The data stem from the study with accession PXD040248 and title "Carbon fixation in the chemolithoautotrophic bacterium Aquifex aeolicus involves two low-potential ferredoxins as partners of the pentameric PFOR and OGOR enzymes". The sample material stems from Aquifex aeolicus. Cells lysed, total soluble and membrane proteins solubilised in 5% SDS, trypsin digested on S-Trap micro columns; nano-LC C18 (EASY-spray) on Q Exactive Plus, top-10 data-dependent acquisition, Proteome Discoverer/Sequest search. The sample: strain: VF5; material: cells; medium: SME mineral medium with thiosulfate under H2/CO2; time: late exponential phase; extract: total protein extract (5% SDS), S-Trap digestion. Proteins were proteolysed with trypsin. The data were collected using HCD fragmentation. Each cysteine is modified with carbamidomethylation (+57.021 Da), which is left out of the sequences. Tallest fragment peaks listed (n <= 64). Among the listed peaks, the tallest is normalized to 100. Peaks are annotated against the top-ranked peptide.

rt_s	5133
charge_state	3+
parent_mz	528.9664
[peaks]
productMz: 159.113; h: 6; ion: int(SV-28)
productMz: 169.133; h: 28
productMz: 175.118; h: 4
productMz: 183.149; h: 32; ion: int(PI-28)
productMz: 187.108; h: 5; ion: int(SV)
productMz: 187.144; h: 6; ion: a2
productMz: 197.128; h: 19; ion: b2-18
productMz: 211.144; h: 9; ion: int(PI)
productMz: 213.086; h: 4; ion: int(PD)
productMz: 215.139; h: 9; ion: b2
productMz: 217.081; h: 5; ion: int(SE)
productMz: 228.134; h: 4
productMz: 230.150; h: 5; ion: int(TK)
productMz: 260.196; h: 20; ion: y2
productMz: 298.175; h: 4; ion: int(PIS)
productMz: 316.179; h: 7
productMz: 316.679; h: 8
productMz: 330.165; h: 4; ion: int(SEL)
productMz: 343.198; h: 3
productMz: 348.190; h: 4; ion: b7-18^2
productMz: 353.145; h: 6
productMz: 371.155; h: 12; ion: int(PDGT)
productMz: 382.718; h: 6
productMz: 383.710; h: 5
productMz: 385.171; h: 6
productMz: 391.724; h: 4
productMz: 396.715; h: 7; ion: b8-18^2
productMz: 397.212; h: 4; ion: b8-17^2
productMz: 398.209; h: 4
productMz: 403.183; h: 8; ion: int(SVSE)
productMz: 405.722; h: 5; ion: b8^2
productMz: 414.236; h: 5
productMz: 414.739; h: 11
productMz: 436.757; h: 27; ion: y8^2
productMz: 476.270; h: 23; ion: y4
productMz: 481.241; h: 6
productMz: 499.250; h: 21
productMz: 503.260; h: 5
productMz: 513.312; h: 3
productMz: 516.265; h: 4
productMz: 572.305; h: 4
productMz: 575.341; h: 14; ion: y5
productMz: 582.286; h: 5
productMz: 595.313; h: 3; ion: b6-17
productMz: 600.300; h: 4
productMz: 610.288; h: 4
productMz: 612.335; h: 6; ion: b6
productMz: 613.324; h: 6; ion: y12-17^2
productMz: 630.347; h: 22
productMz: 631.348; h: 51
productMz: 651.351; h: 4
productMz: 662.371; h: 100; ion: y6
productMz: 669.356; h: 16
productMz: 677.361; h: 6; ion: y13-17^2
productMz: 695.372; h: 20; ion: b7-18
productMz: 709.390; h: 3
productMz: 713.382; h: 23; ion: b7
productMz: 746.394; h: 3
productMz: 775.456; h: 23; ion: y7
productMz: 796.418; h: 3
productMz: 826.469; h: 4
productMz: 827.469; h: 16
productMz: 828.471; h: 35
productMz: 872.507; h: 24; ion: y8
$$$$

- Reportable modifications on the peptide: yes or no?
  The answer is no.

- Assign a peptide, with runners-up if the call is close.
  {"LTKPDGTPISVSELK": 0.99}